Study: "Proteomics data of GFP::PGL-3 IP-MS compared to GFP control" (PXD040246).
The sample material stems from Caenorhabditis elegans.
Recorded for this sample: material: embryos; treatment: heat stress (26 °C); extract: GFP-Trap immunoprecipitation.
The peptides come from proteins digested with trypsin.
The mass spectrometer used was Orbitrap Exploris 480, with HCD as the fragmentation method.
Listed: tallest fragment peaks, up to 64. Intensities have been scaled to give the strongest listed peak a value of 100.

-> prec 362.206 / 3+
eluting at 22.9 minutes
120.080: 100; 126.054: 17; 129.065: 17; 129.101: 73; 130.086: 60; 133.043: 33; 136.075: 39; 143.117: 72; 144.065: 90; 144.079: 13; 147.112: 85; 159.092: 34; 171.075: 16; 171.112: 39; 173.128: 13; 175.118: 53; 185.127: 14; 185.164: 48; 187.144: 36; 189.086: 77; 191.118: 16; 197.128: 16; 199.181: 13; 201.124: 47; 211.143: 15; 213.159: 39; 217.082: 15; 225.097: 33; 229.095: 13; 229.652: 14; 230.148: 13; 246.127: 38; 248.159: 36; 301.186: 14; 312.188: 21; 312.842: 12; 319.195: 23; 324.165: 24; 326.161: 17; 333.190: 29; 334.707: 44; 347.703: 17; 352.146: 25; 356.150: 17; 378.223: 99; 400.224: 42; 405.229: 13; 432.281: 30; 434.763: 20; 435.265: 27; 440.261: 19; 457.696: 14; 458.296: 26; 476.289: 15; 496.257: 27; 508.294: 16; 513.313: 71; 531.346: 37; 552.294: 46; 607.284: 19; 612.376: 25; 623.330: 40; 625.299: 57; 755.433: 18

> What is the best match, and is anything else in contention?
1. DTISHVIATK, secure, 99%

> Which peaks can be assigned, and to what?
147.112 is y_1 | 248.159 is y_2 | 319.195 is y_3 | 432.281 is y_4 | 531.346 is y_5 | 334.707 is y_6²⁺ | 755.433 is y_7 | 378.223 is y_7²⁺ | 434.763 is y_8²⁺ | 217.082 is b_2 | 129.101 is y_1-H2O | 130.086 is y_1-NH3 | 230.148 is y_2-H2O | 301.186 is y_3-H2O | 476.289 is y_9-H2O²⁺ | 189.086 is a_2 | 324.165 is int SHV

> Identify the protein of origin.
peptidylprolyl isomerase (cyn-15, Q9U1Q3), residues 55 to 64.